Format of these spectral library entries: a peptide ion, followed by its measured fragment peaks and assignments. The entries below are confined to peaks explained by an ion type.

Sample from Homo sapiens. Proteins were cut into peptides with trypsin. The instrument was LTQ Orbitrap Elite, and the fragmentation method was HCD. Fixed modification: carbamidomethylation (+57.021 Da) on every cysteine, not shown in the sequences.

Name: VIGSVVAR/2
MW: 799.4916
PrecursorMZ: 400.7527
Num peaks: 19
158.091 1 y1-NH3
171.112 2 int. IG
175.119 11 y1
185.165 44 a2
213.160 7 b2
226.118 4 int. GSV-H2O
229.129 3 y2-NH3
244.129 3 int. GSV
246.155 2 y2
270.181 1 b3
328.198 3 y3-NH3
343.198 2 int. GSVV
345.224 4 y3
444.292 3 y4
531.325 5 y5
570.336 4 y6-H2O
571.321 1 y6-NH3
588.346 100 y6
701.430 16 y7
P(correct): 0.99